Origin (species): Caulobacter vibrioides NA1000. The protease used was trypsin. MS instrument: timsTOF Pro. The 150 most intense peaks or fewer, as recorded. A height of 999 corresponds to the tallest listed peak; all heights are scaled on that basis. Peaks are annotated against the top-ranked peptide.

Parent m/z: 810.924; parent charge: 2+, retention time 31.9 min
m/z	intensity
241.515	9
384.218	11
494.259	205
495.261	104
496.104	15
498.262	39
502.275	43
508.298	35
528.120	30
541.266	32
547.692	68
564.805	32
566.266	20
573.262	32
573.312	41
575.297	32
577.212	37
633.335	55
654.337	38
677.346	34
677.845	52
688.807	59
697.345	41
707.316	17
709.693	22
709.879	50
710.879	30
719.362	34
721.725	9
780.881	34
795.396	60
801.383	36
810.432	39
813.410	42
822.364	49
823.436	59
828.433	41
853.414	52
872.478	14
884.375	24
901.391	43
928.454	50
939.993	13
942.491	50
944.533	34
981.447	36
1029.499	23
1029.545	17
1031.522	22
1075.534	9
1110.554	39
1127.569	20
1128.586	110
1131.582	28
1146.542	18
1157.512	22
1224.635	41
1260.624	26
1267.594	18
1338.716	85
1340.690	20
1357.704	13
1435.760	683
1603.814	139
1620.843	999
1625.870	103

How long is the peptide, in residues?
Residue count: 14.

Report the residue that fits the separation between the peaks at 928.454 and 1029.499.
The peaks are 101.045 apart, matching threonine (T) with residue mass 101.048.

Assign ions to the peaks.
- 494.259: y4
- 928.454: y7
- 1029.499: y8
- 1128.586: y9
- 1338.716: y11
- 1435.760: y12
- 1127.569: b10
- 1224.635: b11
- 709.879: y12-NH3²⁺
- 498.262: b9-NH3²⁺
- 1110.554: b10-NH3
- 1620.843: precursor
- 495.261: y4 isotope

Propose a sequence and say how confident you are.
ANPPLVTYRDPSYK, near certain, 99%

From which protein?
Thiol:disulfide interchange protein tlpA (CCNA_02293, A0A0H3CAB2), residues 147 to 160.

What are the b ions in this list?
b10 and b11.

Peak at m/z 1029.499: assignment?
Peak m/z 1029.499 -> y8: the last 8 residues (TYRDPSYK), charge 1+.

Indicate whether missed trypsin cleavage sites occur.
1 altogether: after R9.